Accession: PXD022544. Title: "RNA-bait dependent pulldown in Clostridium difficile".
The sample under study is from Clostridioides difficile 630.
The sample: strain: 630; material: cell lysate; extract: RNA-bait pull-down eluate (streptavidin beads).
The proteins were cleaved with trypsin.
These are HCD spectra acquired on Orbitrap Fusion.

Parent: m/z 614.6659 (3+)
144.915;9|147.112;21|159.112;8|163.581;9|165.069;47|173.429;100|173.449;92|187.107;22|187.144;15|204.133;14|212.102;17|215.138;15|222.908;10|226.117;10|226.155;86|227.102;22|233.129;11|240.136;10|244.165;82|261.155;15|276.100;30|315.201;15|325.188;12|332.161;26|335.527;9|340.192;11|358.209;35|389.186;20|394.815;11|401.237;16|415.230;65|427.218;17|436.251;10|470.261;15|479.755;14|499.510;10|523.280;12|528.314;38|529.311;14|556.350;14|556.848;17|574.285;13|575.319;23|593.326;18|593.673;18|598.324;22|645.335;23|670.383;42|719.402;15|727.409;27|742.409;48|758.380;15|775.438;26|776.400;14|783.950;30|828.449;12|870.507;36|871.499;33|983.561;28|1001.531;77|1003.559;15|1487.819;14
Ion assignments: 147.112 [y1], 204.133 [y2], 261.155 [y3], 358.209 [y4], 415.230 [y5], 528.314 [y6], 742.409 [y8], 870.507 [y9], 556.350 [y11 2+], 670.383 [y13 2+], 727.409 [y14 2+], 783.950 [y15 2+], 276.100 [b2], 389.186 [b3], 187.107 [y2-NH3], 775.438 [y15-NH3 2+], 212.102 [b2-CH4SO], 325.188 [b3-CH4SO], 470.261 [internal-P(ox)DKI], 556.848 [y11 2+ M+1]
Call: M(ox)QINP(ox)DKIKDVIGPGGK - moderate
Neutral mass: 1840.976 Da